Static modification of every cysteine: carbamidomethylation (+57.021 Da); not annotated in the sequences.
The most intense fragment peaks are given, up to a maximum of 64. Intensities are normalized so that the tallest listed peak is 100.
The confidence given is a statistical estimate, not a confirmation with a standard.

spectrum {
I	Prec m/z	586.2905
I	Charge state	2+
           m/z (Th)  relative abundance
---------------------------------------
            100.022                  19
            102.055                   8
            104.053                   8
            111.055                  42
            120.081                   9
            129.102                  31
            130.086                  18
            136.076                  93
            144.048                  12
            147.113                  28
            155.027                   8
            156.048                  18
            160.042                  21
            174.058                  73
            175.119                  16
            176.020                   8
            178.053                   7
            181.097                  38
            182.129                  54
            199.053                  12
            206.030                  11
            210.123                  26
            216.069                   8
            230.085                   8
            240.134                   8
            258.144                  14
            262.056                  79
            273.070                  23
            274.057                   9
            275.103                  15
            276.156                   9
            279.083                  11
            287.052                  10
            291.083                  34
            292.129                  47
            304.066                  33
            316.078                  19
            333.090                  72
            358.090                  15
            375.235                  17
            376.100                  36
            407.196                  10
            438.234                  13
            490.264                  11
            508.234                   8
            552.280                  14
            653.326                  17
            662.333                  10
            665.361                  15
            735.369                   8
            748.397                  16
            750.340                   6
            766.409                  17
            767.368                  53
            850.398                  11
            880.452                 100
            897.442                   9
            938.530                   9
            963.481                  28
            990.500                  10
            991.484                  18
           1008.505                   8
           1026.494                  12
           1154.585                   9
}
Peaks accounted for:
y7 880.452
Imm-Y 136.076
y6 767.368
b2 292.129
y8-NH3 991.484
y3 375.235
y5 653.326
y1 175.119
b2-NH3 275.103
y4 490.264
y8-H2O 990.500
y8 1008.505
y6-NH3 750.340
Assignment: YQINYDLSR
Conf.: confident, 99%
Alternative assignments: -
PTMs: none
Formula: C52H78N14O17
Bonds covered: 7 of 8
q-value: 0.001
Neutral mass: 1170.566 Da

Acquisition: The digesting enzyme was trypsin. These are deconvoluted peaks, so an ion of higher charge, the precursor included, can appear at its 1+ m/z.